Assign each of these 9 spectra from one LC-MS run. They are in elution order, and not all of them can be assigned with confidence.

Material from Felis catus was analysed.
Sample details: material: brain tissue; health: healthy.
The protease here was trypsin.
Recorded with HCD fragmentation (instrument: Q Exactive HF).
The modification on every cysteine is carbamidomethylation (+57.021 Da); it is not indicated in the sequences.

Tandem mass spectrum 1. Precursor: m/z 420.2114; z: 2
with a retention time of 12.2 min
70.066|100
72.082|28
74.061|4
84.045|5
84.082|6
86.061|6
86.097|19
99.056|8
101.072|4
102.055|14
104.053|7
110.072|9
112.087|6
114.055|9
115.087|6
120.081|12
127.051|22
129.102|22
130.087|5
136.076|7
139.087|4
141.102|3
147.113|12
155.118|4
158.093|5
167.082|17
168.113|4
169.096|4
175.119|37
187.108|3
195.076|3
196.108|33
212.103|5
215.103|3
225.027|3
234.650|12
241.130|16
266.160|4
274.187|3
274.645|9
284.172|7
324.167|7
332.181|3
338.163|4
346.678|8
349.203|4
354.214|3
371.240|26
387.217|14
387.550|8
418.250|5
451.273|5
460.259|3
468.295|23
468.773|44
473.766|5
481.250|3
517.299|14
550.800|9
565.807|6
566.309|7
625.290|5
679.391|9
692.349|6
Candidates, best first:
1. (ac)-AEAELHK [60%]
2. (ac)-AEAEIHK [25%]
3. anything else [15%]
The sequence fits with Ile and with Leu.
Marked peaks for the leading candidate:
y1-H2O: 129.102
immonium L/I: 86.097
immonium E: 102.055
y1: 147.113
b1: 114.055
immonium H: 110.072
y2: 284.172
immonium K-NH3: 84.082
a1: 86.061
y1-NH3: 130.087
immonium E-H2O: 84.045
b6-H2O++: 338.163
y2-H2O: 266.160
a2: 215.103

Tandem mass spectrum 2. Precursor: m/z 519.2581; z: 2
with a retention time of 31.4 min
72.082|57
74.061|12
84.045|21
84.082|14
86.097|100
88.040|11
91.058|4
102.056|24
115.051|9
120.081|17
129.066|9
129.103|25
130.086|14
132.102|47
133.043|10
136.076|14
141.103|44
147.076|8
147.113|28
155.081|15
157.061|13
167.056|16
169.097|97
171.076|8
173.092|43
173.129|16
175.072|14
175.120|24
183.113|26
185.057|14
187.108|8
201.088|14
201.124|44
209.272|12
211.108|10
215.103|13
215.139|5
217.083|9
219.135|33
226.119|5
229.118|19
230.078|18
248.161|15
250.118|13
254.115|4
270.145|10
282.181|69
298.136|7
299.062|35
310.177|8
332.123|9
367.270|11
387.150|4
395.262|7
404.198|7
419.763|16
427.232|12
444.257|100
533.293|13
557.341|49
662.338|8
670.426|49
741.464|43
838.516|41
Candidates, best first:
1. NNFEGDITK [90%]
Mods: none | Molecular formula: C44H68N12O17 | Theoretical neutral mass: 1036.4825 Da | Residues the ladder does not order: N1-F3, G5-I7
Marked peaks:
immonium L/I: 86.097
y1: 147.113
y1-H2O: 129.103
immonium E: 102.056
immonium E-H2O: 84.045
immonium F: 120.081
y2: 248.161
immonium K-NH3: 84.082
y1-NH3: 130.086
y5: 533.293
immonium T: 74.061
immonium D: 88.040
y6: 662.338
Another precursor seems to contribute: AEPAIIPATR/2 at m/z 519.80, with y1 175.120, b2 201.088, y4 444.257, y5 557.341, y6 670.426, y7 741.464, y8 838.516

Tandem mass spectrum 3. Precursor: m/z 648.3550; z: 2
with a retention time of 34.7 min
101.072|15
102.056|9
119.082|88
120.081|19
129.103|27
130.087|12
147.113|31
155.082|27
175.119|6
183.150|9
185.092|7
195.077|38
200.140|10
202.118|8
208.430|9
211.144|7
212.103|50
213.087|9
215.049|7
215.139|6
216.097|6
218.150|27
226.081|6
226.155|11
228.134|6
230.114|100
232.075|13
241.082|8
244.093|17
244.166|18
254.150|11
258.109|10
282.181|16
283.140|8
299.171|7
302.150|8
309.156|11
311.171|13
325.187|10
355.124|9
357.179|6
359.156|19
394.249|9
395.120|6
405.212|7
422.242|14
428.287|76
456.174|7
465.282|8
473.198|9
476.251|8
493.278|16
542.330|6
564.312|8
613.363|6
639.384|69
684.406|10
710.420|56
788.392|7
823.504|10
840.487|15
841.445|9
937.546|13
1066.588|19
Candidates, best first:
1. TQENIAPNPLAK [99%]
Mods: none | Molecular formula: C56H94N16O19 | Theoretical neutral mass: 1294.6881 Da | Residues the ladder does not order: T1-Q2, P9-L10
Marked peaks:
b2: 230.114
y4: 428.287
y6: 639.384
y7: 710.420
b2-H2O: 212.103
y1: 147.113
y2: 218.150
y1-H2O: 129.103
y10: 1066.588
b3: 359.156
int EN: 244.093
int IAP: 282.181
int PNPLA: 493.278
immonium Q: 101.072
int PNPL: 422.242
y9: 937.546
y1-NH3: 130.087
int PNP: 309.156
y8: 823.504
y2-H2O: 200.140
int NPL: 325.187
int QE: 258.109
b4: 473.198
immonium E: 102.056
b2-NH3: 213.087
int PL-CO: 183.150
int APN: 283.140
a2: 202.118
int PL: 211.144
b4-NH3: 456.174
int NIA: 299.171
int EN-H2O: 226.081
y5: 542.330
int NI: 228.134
int EN-CO: 216.097
int ENI: 357.179

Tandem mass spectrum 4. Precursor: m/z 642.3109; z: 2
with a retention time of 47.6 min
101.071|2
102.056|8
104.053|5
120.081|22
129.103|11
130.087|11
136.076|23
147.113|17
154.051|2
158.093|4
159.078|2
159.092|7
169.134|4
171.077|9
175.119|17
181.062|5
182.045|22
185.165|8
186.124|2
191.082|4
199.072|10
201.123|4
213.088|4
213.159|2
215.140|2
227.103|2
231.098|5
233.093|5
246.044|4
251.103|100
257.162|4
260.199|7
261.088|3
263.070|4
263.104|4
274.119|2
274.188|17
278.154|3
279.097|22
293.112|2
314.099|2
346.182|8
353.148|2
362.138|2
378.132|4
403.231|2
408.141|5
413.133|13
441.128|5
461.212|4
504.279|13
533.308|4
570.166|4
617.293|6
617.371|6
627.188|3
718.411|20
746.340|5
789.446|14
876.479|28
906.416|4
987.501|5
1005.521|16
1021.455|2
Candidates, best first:
1. DYESATLTEVR [99%]
Mods: none | Molecular formula: C54H86N14O22 | Theoretical neutral mass: 1282.6041 Da | Residues the ladder does not order: D1-Y2, T6-L7
Marked peaks:
a2: 251.103
y8: 876.479
immonium Y: 136.076
b2: 279.097
y6: 718.411
y2: 274.188
y1: 175.119
y9: 1005.521
y7: 789.446
y4: 504.279
immonium E: 102.056
int TE: 231.098
b3: 408.141
int TE-H2O: 213.088
y1-NH3: 158.093
y2-NH3: 257.162
b2-H2O: 261.088
y3: 403.231
int TL: 215.140
int SA: 159.078
int YE: 293.112

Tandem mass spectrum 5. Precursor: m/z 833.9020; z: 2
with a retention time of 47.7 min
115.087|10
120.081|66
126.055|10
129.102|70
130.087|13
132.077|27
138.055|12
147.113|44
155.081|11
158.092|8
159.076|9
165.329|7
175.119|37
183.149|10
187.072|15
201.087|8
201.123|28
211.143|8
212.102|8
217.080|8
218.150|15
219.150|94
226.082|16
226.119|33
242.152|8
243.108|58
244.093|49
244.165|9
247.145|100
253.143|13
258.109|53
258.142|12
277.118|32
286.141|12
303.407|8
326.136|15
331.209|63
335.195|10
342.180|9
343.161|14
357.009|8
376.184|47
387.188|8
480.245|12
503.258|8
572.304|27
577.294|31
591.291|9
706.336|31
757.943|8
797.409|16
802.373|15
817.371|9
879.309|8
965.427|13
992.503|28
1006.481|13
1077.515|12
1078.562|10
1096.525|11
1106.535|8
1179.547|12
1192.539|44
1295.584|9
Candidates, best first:
1. VFEVDASNVENQTSK [99%]
Mods: none | Molecular formula: C70H111N19O28 | Theoretical neutral mass: 1665.7846 Da | Residues the ladder does not order: V1-F2, S7-V9, N11-Q12, T13-S14
Marked peaks:
b2: 247.145
a2: 219.150
y1-H2O: 129.102
immonium F: 120.081
b3: 376.184
y1: 147.113
y11: 1192.539
y6: 706.336
y5: 577.294
int NVE: 343.161
y9: 1006.481
y1-NH3: 130.087
y10: 1077.515
int VDA: 286.141
y3: 335.195

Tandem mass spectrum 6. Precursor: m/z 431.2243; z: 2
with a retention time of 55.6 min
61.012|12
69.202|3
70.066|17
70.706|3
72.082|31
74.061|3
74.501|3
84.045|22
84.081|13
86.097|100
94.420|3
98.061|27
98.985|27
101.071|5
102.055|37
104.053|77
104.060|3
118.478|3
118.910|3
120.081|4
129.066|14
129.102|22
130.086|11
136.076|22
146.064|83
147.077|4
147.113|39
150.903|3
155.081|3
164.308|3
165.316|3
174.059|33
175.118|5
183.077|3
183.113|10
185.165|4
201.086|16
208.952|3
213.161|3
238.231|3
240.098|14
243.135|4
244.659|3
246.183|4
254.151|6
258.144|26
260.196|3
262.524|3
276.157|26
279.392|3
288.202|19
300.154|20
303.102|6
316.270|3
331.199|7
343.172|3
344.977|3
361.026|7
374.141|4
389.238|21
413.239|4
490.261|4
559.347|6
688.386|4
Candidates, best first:
1. (ac)-MEAVIEK [99%]
Mods: acetylation on the N-terminus | Molecular formula: C37H64N8O13S | Theoretical neutral mass: 860.4314 Da | Residues the ladder does not order: none
Marked peaks:
immonium L/I: 86.097
a1: 146.064
immonium M: 104.053
y1: 147.113
immonium E: 102.055
b1: 174.059
immonium V: 72.082
y2-H2O: 258.144
y2: 276.157
immonium E-H2O: 84.045
y1-H2O: 129.102
y3: 389.238
int EAV: 300.154
int EA: 201.086
immonium K-NH3: 84.081
y1-NH3: 130.086
y5: 559.347
b2: 303.102
b3: 374.141
y6: 688.386
int IE: 243.135
int VI-CO: 185.165
int EAVI: 413.239
int VI: 213.161
y4++: 244.659
int EA-H2O: 183.077

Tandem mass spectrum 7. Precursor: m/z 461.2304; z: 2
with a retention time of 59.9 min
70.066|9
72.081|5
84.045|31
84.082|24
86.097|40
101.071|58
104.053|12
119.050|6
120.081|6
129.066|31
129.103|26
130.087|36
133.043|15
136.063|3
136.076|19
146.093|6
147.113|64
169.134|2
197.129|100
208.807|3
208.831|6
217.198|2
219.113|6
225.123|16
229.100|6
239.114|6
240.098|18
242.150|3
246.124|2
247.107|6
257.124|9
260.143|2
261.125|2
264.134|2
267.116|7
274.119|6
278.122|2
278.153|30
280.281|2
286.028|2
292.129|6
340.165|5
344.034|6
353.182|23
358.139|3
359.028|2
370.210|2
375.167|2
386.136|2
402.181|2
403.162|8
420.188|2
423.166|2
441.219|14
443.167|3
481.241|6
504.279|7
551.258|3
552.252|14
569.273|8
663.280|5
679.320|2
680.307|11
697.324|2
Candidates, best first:
1. (pyro)-QIQQYMK [99%]
Mods: cyclisation to pyroglutamate on the N-terminus | Molecular formula: C41H64N10O12S | Theoretical neutral mass: 920.4426 Da | Residues the ladder does not order: Q1-I2
Marked peaks:
a2: 197.129
y1: 147.113
immonium Q: 101.071
immonium L/I: 86.097
y1-NH3: 130.087
a1: 84.045
y2: 278.153
y1-H2O: 129.103
immonium K-NH3: 84.082
b3: 353.182
immonium Y: 136.076
b2: 225.123
y3: 441.219
y4-NH3: 552.252
immonium M: 104.053
y5-NH3: 680.307
int QQ: 257.124
y4: 569.273
int QY: 292.129
b4: 481.241
int IQ: 242.150
int QY-CO: 264.134
int QQY: 420.188
int IQQ: 370.210
y2-H2O: 260.143
y2-NH3: 261.125

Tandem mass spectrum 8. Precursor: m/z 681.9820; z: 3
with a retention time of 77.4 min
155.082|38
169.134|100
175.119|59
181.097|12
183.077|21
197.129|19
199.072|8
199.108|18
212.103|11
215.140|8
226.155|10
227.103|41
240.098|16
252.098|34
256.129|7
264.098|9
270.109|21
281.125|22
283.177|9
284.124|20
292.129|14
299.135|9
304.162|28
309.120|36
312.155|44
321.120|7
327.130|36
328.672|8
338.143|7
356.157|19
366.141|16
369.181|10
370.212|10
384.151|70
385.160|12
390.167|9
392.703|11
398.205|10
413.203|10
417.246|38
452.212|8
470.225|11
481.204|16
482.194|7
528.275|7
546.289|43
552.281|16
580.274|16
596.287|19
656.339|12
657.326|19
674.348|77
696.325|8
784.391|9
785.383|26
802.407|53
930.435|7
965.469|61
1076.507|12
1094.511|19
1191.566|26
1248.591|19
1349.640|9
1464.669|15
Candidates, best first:
1. (pyro)-QASGGPVDTGPEYQQELER [99%]
Mods: cyclisation to pyroglutamate on the N-terminus | Molecular formula: C86H130N24O34 | Theoretical neutral mass: 2042.9181 Da | Residues the ladder does not order: Q1-A2
Marked peaks:
int PV-CO: 169.134
y5: 674.348
b5: 384.151
y7: 965.469
y1: 175.119
y6: 802.407
int PVD: 312.155
y4: 546.289
int PE: 227.103
a2: 155.082
y3: 417.246
b4: 327.130
b4-H2O: 309.120
b3-H2O: 252.098
y2: 304.162
y6-NH3: 785.383
y9: 1191.566
b3: 270.109
b2: 183.077
int GPE: 284.124
y8: 1094.511
y10: 1248.591
y9++: 596.287
int PV: 197.129
y5-NH3: 657.326
a5: 356.157
int PE-CO: 199.108
a7: 552.281
b7: 580.274
b5-H2O: 366.141
b6: 481.204
y12: 1464.669
int YQ: 292.129
y5-H2O: 656.339
y8-H2O: 1076.507
y6-H2O++: 392.703
int PVDTG: 470.225
int GGP: 212.103
int PVDT: 413.203
y6-H2O: 784.391
y11: 1349.640
int PEY: 390.167
a4: 299.135
y5-H2O++: 328.672
y4-H2O: 528.275
int TGP: 256.129

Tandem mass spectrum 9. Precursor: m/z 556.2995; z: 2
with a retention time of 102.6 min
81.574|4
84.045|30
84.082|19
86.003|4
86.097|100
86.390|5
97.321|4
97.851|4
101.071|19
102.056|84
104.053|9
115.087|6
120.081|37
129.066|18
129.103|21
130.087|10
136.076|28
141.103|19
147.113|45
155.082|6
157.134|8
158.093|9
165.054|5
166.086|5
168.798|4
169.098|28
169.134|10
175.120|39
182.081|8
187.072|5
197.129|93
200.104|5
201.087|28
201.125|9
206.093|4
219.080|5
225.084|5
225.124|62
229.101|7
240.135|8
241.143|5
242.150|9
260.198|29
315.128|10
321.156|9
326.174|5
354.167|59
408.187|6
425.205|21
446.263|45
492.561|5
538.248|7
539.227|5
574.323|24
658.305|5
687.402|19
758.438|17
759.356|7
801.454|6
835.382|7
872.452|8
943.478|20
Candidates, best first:
1. (pyro)-QIEALQGEIK [99%]
Mods: cyclisation to pyroglutamate on the N-terminus | Molecular formula: C49H82N12O17 | Theoretical neutral mass: 1110.5921 Da | Residues the ladder does not order: Q1-I2, G7-E8
Marked peaks:
immonium L/I: 86.097
a2: 197.129
immonium E: 102.056
b2: 225.124
b3: 354.167
y4: 446.263
y1: 147.113
a1: 84.045
y2: 260.198
int EA: 201.087
y5: 574.323
b4: 425.205
y1-H2O: 129.103
immonium K-NH3: 84.082
immonium Q: 101.071
y6: 687.402
y7: 758.438
y1-NH3: 130.087
int LQ: 242.150
b8-NH3: 835.382
a3: 326.174
int GE: 187.072